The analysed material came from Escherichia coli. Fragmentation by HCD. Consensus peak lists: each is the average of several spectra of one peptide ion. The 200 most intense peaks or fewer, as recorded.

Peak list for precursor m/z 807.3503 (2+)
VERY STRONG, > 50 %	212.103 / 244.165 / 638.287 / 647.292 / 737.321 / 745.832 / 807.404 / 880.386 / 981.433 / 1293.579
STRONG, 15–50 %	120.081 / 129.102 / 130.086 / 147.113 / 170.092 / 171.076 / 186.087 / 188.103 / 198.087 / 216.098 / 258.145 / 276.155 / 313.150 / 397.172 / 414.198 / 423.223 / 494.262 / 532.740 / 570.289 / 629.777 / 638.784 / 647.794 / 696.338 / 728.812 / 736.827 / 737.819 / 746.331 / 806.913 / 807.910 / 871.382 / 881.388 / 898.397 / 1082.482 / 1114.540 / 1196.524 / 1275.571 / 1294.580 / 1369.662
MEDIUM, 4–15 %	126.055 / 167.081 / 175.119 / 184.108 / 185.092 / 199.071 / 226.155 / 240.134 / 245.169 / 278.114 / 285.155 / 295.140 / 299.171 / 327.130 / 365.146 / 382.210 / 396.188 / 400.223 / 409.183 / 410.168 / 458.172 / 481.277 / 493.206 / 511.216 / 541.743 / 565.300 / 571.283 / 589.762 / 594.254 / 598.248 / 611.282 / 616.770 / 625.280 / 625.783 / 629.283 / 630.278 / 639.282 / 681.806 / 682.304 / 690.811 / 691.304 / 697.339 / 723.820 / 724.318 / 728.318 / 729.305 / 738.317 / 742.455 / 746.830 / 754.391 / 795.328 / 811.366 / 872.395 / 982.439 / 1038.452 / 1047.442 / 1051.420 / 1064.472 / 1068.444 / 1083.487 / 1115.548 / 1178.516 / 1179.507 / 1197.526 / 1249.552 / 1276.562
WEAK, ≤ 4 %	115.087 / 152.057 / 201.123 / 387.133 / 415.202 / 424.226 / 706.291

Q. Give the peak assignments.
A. 147.11 y1; 276.16 y2; 423.22 y3; 494.26 y4; 565.30 y5; 696.34 y6; 811.37 y7; 898.40 y8; 594.25 y10++; 216.10 b2; 313.15 b3; 129.10 y1-H2O; 130.09 y1-NH3; 258.15 y2-H2O; 880.39 y8-H2O; 1068.44 y9-H2O; 198.09 b2-H2O; 199.07 b2-NH3; 295.14 b3-H2O; 409.18 b4-H2O; 410.17 b4-NH3; 511.22 b5-NH3; 188.10 a2; 285.16 a3; 120.08 F immonium; 424.23 y3 isotope; 697.34 y6 isotope; 881.39 y8-H2O isotope

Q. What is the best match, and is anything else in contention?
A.
- QSPNTM(cam)SDMAAFEK, 0.99